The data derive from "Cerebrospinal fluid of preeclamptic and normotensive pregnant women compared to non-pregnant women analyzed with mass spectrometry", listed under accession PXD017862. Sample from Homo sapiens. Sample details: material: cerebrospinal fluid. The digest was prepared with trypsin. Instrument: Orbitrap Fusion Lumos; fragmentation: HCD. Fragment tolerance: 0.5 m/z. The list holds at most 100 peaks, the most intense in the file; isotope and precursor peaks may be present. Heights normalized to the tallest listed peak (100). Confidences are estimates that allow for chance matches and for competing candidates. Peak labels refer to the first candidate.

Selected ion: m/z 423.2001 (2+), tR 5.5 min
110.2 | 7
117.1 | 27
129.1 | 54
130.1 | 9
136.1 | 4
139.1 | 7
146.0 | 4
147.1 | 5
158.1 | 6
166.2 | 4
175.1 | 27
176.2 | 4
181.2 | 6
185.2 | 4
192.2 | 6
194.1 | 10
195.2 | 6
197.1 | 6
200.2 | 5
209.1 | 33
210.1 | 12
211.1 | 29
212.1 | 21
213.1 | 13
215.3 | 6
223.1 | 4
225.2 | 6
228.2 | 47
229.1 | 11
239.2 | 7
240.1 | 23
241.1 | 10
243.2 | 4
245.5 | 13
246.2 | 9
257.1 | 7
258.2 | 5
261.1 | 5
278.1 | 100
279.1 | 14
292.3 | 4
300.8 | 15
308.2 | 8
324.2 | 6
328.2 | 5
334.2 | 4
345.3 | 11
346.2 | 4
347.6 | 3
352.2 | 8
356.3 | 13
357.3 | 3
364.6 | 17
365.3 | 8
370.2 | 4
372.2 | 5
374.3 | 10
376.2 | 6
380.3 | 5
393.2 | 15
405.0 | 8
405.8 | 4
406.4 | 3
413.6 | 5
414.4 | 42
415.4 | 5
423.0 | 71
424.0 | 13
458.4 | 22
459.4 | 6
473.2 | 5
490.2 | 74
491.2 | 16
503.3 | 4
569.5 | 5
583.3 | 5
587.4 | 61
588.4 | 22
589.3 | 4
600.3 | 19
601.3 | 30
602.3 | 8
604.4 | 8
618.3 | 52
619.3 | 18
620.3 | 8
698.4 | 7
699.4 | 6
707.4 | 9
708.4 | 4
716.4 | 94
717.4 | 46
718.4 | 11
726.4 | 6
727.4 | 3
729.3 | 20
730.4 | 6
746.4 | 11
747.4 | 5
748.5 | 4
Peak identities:
- y2, 278.1
- y4, 490.2
- y5, 618.3
- b2, 228.2
- precursor-H2O 2+, 414.4
- y5-NH3, 601.3
- b2-NH3, 211.1
- y1, 175.1
- y6-NH3, 729.3
- y5-H2O, 600.3
- y5 isotope, 619.3
- y4 isotope, 491.2
- y3, 393.2
- b3, 356.3
- y6, 746.4
- y5-NH3 isotope, 602.3
- y6-NH3 isotope, 730.4
- y3-NH3, 376.2
- y1-NH3, 158.1
- a2, 200.2
- y4-NH3, 473.2
- y2-NH3, 261.1
- a3, 328.2
- y6 isotope, 747.4
- b3 isotope, 357.3
Peptide candidates:
1) VQQPDCR 99%
Calculated monoisotopic mass: 844.3861 Da
Error: -0.6 ppm
Explained intensity: 38%
Backbone bonds with an ion: 6 of 6
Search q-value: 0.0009
Measured neutral mass: 844.386 Da